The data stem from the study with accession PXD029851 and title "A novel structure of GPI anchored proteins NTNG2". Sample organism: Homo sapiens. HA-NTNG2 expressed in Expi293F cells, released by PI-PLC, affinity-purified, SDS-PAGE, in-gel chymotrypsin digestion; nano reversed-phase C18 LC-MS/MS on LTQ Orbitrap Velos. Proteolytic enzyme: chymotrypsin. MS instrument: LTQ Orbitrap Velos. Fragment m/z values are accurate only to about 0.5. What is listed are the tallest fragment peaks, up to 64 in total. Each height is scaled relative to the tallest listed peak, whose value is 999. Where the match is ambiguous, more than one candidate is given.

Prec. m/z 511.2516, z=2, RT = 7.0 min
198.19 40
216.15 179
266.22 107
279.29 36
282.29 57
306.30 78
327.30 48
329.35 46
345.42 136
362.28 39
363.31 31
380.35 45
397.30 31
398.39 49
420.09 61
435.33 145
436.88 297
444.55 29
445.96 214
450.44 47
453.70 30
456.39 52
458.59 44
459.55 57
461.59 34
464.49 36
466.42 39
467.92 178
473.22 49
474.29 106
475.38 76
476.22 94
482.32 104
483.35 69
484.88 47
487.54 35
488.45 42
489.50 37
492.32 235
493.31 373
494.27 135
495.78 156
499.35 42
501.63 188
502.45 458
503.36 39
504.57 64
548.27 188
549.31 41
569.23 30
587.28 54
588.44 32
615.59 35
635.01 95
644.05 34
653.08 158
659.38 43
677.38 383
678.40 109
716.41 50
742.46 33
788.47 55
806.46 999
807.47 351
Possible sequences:
1. SKEEIERM - almost certain, 99%
Monoisotopic mass: 1020.4910 Da
Precursor mass error: -2.3 ppm
Matched intensity: 55%
Cleavages seen: 7 of 7
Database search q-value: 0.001
Termini: one end was not made by the enzyme
Explained peaks:
  198.19 b2-H2O
  216.15 b2
  306.30 y2
  327.30 b3-H2O
  345.42 b3
  435.33 y3
  436.88 b7 2+
  456.39 b4-H2O
  467.92 y7 2+
  474.29 b4
  502.45 parent-H2O 2+
  548.27 y4
  549.31 y4 iso1
  587.28 b5
  659.38 y5-H2O
  677.38 y5
  678.40 y5 iso1
  716.41 b6
  788.47 y6-H2O
  806.46 y6
  807.47 y6 iso1